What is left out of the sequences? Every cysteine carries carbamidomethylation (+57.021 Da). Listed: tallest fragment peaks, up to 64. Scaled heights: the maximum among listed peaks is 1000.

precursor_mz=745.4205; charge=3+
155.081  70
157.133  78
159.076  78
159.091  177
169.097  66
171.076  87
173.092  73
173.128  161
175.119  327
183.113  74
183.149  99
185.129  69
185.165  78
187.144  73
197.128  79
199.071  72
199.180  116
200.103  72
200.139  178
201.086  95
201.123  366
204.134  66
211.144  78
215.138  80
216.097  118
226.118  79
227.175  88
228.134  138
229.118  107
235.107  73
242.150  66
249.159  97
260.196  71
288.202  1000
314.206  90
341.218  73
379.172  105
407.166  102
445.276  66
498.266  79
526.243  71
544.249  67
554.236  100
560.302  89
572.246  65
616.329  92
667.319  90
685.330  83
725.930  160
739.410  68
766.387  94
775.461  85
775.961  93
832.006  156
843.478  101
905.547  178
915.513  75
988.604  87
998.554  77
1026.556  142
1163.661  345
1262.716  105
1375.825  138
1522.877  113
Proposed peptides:
#1 EGTHFLVPIIQRPVIMDIR (45%)
#2 EGTHFIVPIIQRPVIMDIR (45%)
Mass alone cannot separate the I and L versions.
Assigned peaks, taking the likeliest candidate:
155.081  70 ?
157.133  78 ?
159.076  78 a2
159.091  177 ?
169.097  66 ?
171.076  87 ?
173.092  73 ?
173.128  161 ?
175.119  327 y1
183.113  74 ?
183.149  99 ?
185.129  69 ?
185.165  78 ?
187.144  73 ?
197.128  79 ?
199.071  72 ?
199.180  116 ?
200.103  72 ?
200.139  178 ?
201.086  95 ?
201.123  366 ?
204.134  66 ?
211.144  78 ?
215.138  80 ?
216.097  118 ?
226.118  79 ?
227.175  88 ?
228.134  138 ?
229.118  107 ?
235.107  73 ?
242.150  66 ?
249.159  97 ?
260.196  71 ?
288.202  1000 y2
314.206  90 ?
341.218  73 ?
379.172  105 ?
407.166  102 b4-H2O
445.276  66 ?
498.266  79 ?
526.243  71 ?
544.249  67 a5
554.236  100 b5-H2O
560.302  89 ?
572.246  65 b5
616.329  92 ?
667.319  90 b6-H2O
685.330  83 b6
725.930  160 y12++
739.410  68 prec-H2O+++
766.387  94 b7-H2O
775.461  85 y13++
775.961  93 y13++ isotope
832.006  156 y14++
843.478  101 y7
905.547  178 y15++
915.513  75 ?
988.604  87 ?
998.554  77 ?
1026.556  142 ?
1163.661  345 ?
1262.716  105 ?
1375.825  138 ?
1522.877  113 ?

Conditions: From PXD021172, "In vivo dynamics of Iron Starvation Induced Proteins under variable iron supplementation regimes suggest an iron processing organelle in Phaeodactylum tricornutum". The biological material was derived from Phaeodactylum tricornutum. Protease: trypsin. Data were collected on Q Exactive Plus.